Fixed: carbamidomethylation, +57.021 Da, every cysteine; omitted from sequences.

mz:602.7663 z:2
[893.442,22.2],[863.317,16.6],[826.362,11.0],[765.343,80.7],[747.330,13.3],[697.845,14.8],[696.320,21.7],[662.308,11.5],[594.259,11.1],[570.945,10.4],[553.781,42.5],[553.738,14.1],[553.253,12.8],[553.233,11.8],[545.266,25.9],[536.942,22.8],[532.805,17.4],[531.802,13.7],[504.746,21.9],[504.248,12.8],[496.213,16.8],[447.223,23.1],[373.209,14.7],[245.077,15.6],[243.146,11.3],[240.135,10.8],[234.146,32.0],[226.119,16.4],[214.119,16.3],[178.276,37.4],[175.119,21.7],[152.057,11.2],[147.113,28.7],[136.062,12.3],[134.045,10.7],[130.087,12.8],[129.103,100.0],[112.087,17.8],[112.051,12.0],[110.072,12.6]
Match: VNKS(ph)FGEESK
Match confidence: 0.98
Modified residues: phosphorylation on S4 | Monoisotopic mass: 1203.5173 Da | Precursor error: +0.6 ppm | Neutral mass: 1203.518 Da | Stretches of unproven order: F5-E8
Labelled peaks:
[893.442,22.2] y8-H3PO4,[863.317,16.6] y7,[826.362,11.0] n/a,[765.343,80.7] y7-H3PO4,[747.330,13.3] n/a,[697.845,14.8] n/a,[696.320,21.7] y6,[662.308,11.5] n/a,[594.259,11.1] precursor-NH3^2+,[570.945,10.4] n/a,[553.781,42.5] precursor-H3PO4^2+,[553.738,14.1] y9^2+ 13C,[553.253,12.8] n/a,[553.233,11.8] y9^2+,[545.266,25.9] n/a,[536.942,22.8] n/a,[532.805,17.4] n/a,[531.802,13.7] n/a,[504.746,21.9] n/a,[504.248,12.8] y9-H3PO4^2+,[496.213,16.8] y8^2+,[447.223,23.1] y8-H3PO4^2+,[373.209,14.7] n/a,[245.077,15.6] n/a,[243.146,11.3] int. NK,[240.135,10.8] n/a,[234.146,32.0] y2,[226.119,16.4] n/a,[214.119,16.3] b2,[178.276,37.4] n/a,[175.119,21.7] n/a,[152.057,11.2] n/a,[147.113,28.7] y1,[136.062,12.3] n/a,[134.045,10.7] n/a,[130.087,12.8] y1-NH3,[129.103,100.0] y1-H2O,[112.087,17.8] n/a,[112.051,12.0] n/a,[110.072,12.6] n/a

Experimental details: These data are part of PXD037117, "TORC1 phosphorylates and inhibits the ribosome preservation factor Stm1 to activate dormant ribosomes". The study covers Saccharomyces cerevisiae and Homo sapiens. Recorded for this sample: extract: phosphopeptides (Fe(III)-IMAC enrichment). The mass spectrometer was Orbitrap Fusion Lumos.